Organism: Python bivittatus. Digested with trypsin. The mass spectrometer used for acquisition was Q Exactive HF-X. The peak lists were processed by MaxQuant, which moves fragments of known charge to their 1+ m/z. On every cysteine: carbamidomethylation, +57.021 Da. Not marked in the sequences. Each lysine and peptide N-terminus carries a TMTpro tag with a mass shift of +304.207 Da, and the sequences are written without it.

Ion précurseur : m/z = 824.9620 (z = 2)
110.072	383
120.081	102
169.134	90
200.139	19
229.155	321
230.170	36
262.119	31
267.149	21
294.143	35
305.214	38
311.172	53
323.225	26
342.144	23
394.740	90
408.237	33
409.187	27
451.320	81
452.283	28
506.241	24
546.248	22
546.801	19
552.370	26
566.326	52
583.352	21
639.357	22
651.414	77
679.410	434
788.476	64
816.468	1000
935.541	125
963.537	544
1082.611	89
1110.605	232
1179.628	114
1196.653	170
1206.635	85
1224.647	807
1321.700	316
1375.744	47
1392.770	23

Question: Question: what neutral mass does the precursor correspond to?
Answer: A neutral mass of 1647.909 Da follows from (m/z − 1.00728) × 2.

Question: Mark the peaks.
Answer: {"110.072": "Imm-H", "120.081": "Imm-F", "229.155": "y2", "262.119": "internal FN", "305.214": "tag ion", "311.172": "internal NPV", "409.187": "internal FFN", "452.283": "b1", "506.241": "internal FFNP", "546.248": "internal HFFN", "546.801": "b7-H2O(2+)", "566.326": "b3", "651.414": "a4", "679.410": "b4", "788.476": "a5", "816.468": "b5", "935.541": "a6", "963.537": "b6", "1082.611": "a7", "1110.605": "b7", "1196.653": "a8", "1206.635": "b8-H2O", "1224.647": "b8", "1321.700": "b9"}

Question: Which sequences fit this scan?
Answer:
1. FGGLHFFNPVPL (confidence 0.99)

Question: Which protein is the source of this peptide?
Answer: Hydroxyacyl-coenzyme A dehydrogenase, mitochondrial (HADH, A0A9F2PLC0), residues 161 to 172.